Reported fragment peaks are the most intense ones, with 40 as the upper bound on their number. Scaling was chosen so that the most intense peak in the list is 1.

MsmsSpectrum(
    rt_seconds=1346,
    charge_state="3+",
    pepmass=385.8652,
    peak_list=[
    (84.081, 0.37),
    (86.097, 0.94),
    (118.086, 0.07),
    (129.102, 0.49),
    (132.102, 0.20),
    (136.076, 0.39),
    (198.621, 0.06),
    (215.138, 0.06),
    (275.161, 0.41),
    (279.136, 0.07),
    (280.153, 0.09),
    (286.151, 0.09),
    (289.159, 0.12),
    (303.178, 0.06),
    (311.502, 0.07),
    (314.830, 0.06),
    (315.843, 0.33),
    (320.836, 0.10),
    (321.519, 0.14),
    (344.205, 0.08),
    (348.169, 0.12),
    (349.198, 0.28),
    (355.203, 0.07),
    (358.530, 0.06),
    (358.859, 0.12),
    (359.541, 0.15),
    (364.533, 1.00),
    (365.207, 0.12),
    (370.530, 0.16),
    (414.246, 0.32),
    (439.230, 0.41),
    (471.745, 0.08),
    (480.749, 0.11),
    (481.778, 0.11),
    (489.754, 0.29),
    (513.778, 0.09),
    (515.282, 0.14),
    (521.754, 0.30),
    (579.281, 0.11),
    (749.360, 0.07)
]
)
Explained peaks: imm. K-NH3 84.081, imm. L/I 86.097, y1 132.102, imm. Y 136.076, b3-H2O^2+ 198.621, y2-CH4SO 215.138, y2 279.136, b4-H2O^2+ 280.153, b2 286.151, b4^2+ 289.159, parent-CH4SO^3+ 364.533, b3 414.246, b7^2+ 439.230, y5-CH4SO 515.282, y5 579.281, b6 749.360
ID: REKYGDKM[Oxidation]L
Confidence in the match: high
Modified residues: oxidation on M8
Error: -1.4 ppm
Share of listed intensity explained: 53%
Backbone bonds with an ion: 6 of 8
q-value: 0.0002
Protein: Eukaryotic translation initiation factor 3 subunit L (EIF3L, Q9Y262)
Protein positions: 391-399
Residues the ladder does not order: R1-E2, G5-D6

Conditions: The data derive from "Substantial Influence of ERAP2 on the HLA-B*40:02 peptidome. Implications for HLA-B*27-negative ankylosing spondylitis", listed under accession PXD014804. Organism: Homo sapiens. Recorded for this sample: strain: HMy2.C1R transfected with HLA-B*40:02; material: B lymphoblastoid cells; extract: HLA class I-bound peptides (W6/32 immunoaffinity, acid elution). No digest: the peptides were measured without adding a protease. The fragmentation method was HCD, and the measurements were made on Q Exactive.